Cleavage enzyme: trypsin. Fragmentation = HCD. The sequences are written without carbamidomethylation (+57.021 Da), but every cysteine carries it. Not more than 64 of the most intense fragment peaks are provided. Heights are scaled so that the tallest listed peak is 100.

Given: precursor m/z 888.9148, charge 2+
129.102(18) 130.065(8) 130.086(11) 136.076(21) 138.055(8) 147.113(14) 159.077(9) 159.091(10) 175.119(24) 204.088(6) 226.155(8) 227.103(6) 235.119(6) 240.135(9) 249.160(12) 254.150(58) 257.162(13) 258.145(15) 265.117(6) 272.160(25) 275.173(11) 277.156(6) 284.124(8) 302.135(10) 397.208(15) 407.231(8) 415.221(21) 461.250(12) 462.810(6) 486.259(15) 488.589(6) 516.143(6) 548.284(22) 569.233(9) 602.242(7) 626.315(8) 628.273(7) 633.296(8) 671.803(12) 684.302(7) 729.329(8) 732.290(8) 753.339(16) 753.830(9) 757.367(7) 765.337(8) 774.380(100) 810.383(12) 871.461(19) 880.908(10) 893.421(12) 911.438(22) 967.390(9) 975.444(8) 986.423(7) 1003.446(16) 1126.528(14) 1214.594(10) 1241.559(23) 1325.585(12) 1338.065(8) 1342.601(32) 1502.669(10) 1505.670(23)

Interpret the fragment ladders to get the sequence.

At charge 2+, a precursor m/z of 888.9148 gives a neutral mass of 1775.815 Da.

y ions: C-terminus first, starting mass water plus a proton (19.018):
y1 147.113: +128.095 = K
y2 275.173: +128.060 = Q
y3 461.250: +186.077 = W
y4 548.284: +87.034 = S
y6 774.380: +226.096 = a gap consistent with E + P
y7 911.438: +137.058 = H
y9 1126.528: +215.090 = a gap consistent with N + T, or Q + S
y10 1241.559: +115.031 = D
y11 1342.601: +101.042 = T
y12 1505.670: +163.069 = Y
The whole peptide (MH+) lies 271.15 above the last y ion, matching a gap (residues unknown)

Start at 1.007 (a proton) and follow the b series from the N-terminus:
b2 159.077: +158.070 = a gap consistent with A + S, or G + T
b3 272.160: +113.083 = L/I
b(n) 1003.446: +731.286 = a gap (residues unknown)
b(n) 1502.669: +499.223 = a gap (residues unknown)
Subtracting water and the last b ion from MH+: 256.14 = a gap consistent with K + Q

Together the steps give {158.070}LYTD{215.090}H{226.096}SWQK, with each open stretch written as its mass. Any L could be I.

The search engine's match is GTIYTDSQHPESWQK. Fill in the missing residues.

The gap of 158.070 is GT, calculated 158.069.
The gap of 215.090 is SQ, calculated 215.091.
The gap of 226.096 is PE, calculated 226.095.
Peptide mass: 1775.811 Da (calculated).

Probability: 0.99
Fragment ions: 129.102 (y1-H2O) | 130.086 (y1-NH3) | 136.076 (immonium Y) | 147.113 (y1) | 159.077 (b2) | 159.091 (immonium W) | 227.103 (PE internal) | 235.119 (HP internal) | 249.160 (IY-CO internal) | 254.150 (b3-H2O) | 257.162 (y2-H2O) | 258.145 (y2-NH3) | 265.117 (YT internal) | 272.160 (b3) | 275.173 (y2) | 277.156 (IY internal) | 461.250 (y3) | 548.284 (y4) | 628.273 (PESWQ internal) | 633.296 (b6-H2O) | 671.803 (y11²⁺) | 753.339 (y12²⁺) | 774.380 (y6) | 893.421 (y7-H2O) | 911.438 (y7) | 986.423 (b9-NH3) | 1003.446 (b9) | 1126.528 (y9) | 1241.559 (y10) | 1325.585 (y11-NH3) | 1342.601 (y11) | 1502.669 (b13) | 1505.670 (y12)